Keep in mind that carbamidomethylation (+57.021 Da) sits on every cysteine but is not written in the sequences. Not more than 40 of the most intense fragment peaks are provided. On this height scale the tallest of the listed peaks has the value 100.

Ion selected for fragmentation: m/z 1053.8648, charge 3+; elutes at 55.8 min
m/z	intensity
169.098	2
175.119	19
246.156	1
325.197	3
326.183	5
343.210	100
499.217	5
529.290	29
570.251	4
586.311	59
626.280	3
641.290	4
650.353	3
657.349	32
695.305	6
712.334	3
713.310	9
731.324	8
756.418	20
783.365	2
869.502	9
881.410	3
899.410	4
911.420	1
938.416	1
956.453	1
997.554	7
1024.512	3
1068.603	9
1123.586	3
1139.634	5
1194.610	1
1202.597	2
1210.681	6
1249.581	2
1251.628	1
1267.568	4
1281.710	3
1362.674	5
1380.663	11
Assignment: TLDGEAGSPAGPDVLPTDGQAAAAQLVAGWPAR
Certainty: 99%
Also possible: none found
Calculated monoisotopic mass: 3158.5633 Da; Precursor mass error: +2.9 ppm; Share of listed intensity explained: 90%; Source protein: Disabled homolog 2-interacting protein (DAB2IP, Q5VWQ8); Residues: 756-788; Organism: Homo sapiens
Identified fragments:
ion	m/z
internal-PA	169.098
y1	175.119
y2	246.156
y3-H2O	325.197
y3-NH3	326.183
y3	343.210
internal-PTDGQ	499.217
y4	529.290
internal-PTDGQA	570.251
y5	586.311
b7-H2O	626.280
y6	657.349
b8-H2O	713.310
b8	731.324
y7	756.418
y8	869.502
b10-H2O	881.410
b10	899.410
b11-H2O	938.416
y9	997.554
y10	1068.603
y11	1139.634
y12	1210.681
b14-H2O	1249.581
y13	1281.710
b15	1380.663

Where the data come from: Origin (species): Homo sapiens. Enzyme used for proteolysis: trypsin. The technique used to fragment the peptides was HCD.